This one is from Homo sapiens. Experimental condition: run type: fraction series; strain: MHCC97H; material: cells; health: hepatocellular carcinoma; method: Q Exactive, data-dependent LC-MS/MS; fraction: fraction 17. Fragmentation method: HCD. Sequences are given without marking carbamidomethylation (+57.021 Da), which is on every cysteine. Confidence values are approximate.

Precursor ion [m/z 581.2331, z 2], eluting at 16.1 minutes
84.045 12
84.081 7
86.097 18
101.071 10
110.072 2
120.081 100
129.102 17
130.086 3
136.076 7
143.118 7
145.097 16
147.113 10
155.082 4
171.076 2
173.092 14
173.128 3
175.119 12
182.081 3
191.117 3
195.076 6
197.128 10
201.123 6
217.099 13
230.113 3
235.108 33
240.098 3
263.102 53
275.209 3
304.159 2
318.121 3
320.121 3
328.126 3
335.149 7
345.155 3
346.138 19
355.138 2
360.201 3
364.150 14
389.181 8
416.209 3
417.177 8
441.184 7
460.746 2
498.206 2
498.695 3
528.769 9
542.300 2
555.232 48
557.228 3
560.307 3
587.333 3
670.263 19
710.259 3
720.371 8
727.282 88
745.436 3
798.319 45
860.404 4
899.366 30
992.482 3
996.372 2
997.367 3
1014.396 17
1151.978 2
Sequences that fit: {"FDTAGN[Deamidated]GYCR": "very strong, 99%"}
Chemical formula: C48H68N14O18S | From protein: Fatty acid synthase (FASN, P49327) | Residues the ladder does not order: G7-Y8
Peaks accounted for:
120.081 F immonium
136.076 Y immonium
145.097 internal TA-CO
155.082 internal TA-H2O
173.092 internal TA
175.119 y1
230.113 internal TAG
235.108 a2
263.102 b2
318.121 y2-NH3
335.149 y2
346.138 b3-H2O
364.150 b3
417.177 b4-H2O
441.184 y8-H2O 2+
498.695 y9-H2O 2+
555.232 y4
670.263 y5
710.259 y6-NH3
727.282 y6
798.319 y7
899.366 y8
997.367 y9-NH3
1014.396 y9